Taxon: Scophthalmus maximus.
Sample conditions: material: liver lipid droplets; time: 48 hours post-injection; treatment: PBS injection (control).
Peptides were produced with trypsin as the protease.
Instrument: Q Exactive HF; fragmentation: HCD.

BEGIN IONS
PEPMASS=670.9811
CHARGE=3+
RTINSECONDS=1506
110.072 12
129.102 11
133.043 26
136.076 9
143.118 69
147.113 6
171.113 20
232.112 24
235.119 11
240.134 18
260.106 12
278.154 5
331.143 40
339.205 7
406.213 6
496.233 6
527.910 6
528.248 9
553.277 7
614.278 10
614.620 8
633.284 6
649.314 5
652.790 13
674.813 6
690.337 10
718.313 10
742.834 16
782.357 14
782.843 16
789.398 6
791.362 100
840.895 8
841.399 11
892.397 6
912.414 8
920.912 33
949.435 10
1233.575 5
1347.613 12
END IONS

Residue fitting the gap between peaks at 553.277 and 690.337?
Gap of 137.060 observed, consistent with residue mass 137.059 for histidine (H).

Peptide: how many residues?
Its length is 16 residues.

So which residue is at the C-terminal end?
K, that is, lysine.

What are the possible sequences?
AVC(cam)VPHNFHC(cam)VHFQMK - 0.99

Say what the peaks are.
110.072 (Imm-H) | 129.102 (y1-H2O) | 133.043 (Imm-C(cam)) | 143.118 (a2) | 147.113 (y1) | 171.113 (b2) | 232.112 (int. VC(cam)-CO) | 235.119 (int. PH) | 260.106 (int. VC(cam)) | 278.154 (y2) | 331.143 (b3) | 406.213 (y3) | 496.233 (int. PHNF) | 553.277 (y4) | 614.278 (y14^3) | 633.284 (int. PHNFH) | 652.790 (b11-NH3^2) | 690.337 (y5) | 742.834 (y11^2) | 782.843 (y12-NH3^2) | 789.398 (y6) | 791.362 (y12^2) | 840.895 (y13^2) | 841.399 (y13^2 isotope) | 920.912 (y14^2) | 949.435 (y7) | 1233.575 (y9) | 1347.613 (y10)